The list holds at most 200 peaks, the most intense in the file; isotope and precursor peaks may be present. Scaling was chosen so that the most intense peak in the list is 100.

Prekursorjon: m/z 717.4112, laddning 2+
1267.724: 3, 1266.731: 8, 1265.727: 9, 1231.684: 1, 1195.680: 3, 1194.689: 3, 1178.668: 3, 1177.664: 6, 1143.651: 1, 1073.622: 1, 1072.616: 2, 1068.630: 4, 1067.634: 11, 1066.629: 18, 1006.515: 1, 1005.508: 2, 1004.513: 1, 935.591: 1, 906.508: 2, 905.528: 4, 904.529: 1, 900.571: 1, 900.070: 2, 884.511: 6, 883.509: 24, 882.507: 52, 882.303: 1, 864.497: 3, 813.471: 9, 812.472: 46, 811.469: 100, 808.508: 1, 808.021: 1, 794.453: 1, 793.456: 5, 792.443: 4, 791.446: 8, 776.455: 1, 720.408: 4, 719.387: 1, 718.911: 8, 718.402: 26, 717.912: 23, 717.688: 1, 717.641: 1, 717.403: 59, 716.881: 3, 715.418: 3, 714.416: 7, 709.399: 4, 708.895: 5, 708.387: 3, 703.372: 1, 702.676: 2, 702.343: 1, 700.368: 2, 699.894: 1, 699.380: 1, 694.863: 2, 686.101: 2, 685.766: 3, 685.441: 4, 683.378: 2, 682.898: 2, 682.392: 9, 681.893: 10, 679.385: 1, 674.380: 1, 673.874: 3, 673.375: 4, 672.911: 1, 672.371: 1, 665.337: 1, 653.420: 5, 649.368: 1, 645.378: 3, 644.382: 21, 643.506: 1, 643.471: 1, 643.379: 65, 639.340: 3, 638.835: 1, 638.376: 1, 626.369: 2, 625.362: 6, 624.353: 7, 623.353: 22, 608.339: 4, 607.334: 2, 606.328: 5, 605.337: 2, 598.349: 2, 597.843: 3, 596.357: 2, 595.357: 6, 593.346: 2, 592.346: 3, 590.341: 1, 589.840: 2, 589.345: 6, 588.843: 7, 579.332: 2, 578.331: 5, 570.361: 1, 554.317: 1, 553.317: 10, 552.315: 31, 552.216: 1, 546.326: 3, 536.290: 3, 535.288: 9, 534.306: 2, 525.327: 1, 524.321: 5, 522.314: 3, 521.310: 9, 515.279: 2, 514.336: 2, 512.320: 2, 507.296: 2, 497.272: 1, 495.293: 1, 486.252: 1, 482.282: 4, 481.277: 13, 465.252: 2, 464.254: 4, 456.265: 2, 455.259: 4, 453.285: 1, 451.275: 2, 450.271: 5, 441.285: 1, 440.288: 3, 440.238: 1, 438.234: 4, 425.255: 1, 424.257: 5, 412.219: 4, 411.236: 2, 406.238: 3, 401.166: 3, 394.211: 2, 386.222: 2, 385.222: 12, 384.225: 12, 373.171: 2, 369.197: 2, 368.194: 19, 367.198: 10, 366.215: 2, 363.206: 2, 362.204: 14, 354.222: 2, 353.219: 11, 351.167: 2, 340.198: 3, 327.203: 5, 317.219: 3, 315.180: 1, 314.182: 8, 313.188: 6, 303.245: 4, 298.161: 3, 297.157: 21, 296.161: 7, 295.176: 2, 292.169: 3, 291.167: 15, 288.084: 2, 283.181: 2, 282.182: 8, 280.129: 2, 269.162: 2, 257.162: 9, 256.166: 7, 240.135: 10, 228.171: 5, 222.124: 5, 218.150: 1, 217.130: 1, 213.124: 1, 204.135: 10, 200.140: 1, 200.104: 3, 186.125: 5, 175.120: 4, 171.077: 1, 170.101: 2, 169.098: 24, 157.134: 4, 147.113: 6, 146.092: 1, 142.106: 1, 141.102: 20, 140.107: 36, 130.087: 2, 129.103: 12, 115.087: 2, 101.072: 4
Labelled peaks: 101.07 = imm(Q) | 129.10 = y(1)-H2O | 130.09 = y(1)-NH3 | 141.10 = a(2) | 142.11 = a(2) isotope | 147.11 = y(1) | 169.10 = b(2) | 170.10 = b(2) isotope | 186.13 = y(2)-H2O | 200.10 = internal-AQ | 204.14 = y(2) | 222.12 = b(3)-H2O | 228.17 = internal-K(prop)A-CO | 240.14 = b(3) | 256.17 = internal-K(prop)A | 282.18 = internal-PK(prop) | 291.17 = y(3) | 292.17 = y(3) isotope | 297.16 = internal-PAQ | 298.16 = internal-PAQ isotope | 313.19 = internal-QK(prop) | 340.20 = a(4) | 351.17 = b(4)-NH3 | 353.22 = internal-K(prop)AP | 354.22 = internal-K(prop)AP isotope | 362.20 = y(4) | 363.21 = y(4) isotope | 368.19 = b(4) | 369.20 = b(4) isotope | 384.23 = internal-AQK(prop) | 406.24 = y(8)^2+ | 424.26 = internal-K(prop)APA | 450.27 = internal-PAPK(prop) | 451.28 = internal-PAPK(prop) isotope | 455.26 = internal-AQK(prop)A | 456.27 = internal-AQK(prop)A isotope | 481.28 = internal-PAQK(prop) | 482.28 = internal-PAQK(prop) isotope | 497.27 = internal-PK(prop)ASG | 521.31 = internal-PAPK(prop)A | 522.31 = internal-PAPK(prop)A isotope | 524.32 = a(5) | 525.33 = a(5) isotope | 534.31 = b(5)-H2O | 535.29 = b(5)-NH3 | 536.29 = b(5)-NH3 isotope | 546.33 = y(5) | 552.32 = b(5) | 553.32 = b(5) isotope | 554.32 = b(5) 2nd isotope | 588.84 = y(11)-H2O^2+ | 589.35 = y(11)-H2O^2+ isotope | 595.36 = a(6) | 596.36 = a(6) isotope | 597.84 = y(11)^2+ | 598.35 = y(11)^2+ isotope | 605.34 = b(6)-H2O | 606.33 = b(6)-NH3 | 607.33 = b(6)-NH3 isotope | 608.34 = internal-PAPK(prop)AS | 623.35 = b(6) | 624.35 = b(6) isotope | 625.36 = b(6) 2nd isotope | 626.37 = b(6) 3rd isotope | 643.38 = y(6) | 644.38 = y(6) isotope | 649.37 = internal-PAQK(prop)AP | 673.38 = y(13)-NH3^2+ | 673.87 = y(13)-NH3^2+ isotope | 674.38 = y(13)-NH3^2+ 2nd isotope | 681.89 = y(13)^2+ | 682.39 = y(13)^2+ isotope | 682.90 = y(13)^2+ 2nd isotope | 703.37 = b(7)-NH3 | 708.90 = p-NH3^2+ | 709.40 = p-NH3^2+ isotope | 714.42 = y(7) | 715.42 = y(7) isotope | 720.41 = b(7) | 791.45 = b(8) | 792.44 = b(8) isotope | 793.46 = y(8)-H2O | 794.45 = y(8)-H2O isotope | 811.47 = y(8) | 812.47 = y(8) isotope | 813.47 = y(8) 2nd isotope | 864.50 = y(9)-H2O | 882.51 = y(9) | 883.51 = y(9) isotope | 884.51 = y(9) 2nd isotope | 1066.63 = y(10) | 1067.63 = y(10) isotope | 1068.63 = y(10) 2nd isotope | 1072.62 = b(10) | 1073.62 = b(10) isotope | 1143.65 = b(11) | 1177.66 = y(11)-NH3 | 1178.67 = y(11)-NH3 isotope | 1194.69 = y(11) | 1265.73 = y(12) | 1266.73 = y(12) isotope | 1267.72 = y(12) 2nd isotope
Candidates, best first:
1. APAQK(prop)APAPK(prop)ASGK [90%]
Mods: propionylation on K5 and propionylation on K10 | Chemical formula: C64H108N18O19 | Theoretical neutral mass: 1432.8038 Da | Precursor mass error: +2.8 ppm | Share of listed intensity explained: 71% | Bond coverage: 13 of 13 | Observed mass: 1432.808 Da

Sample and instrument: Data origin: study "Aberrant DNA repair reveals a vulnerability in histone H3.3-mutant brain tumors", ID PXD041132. The biological source of the sample is Homo sapiens. Sample details: strain: U2OS; material: cells (histone gel bands from total extract). Cleavage enzyme: trypsin. Precursors were fragmented using HCD; instrument: Q Exactive HF.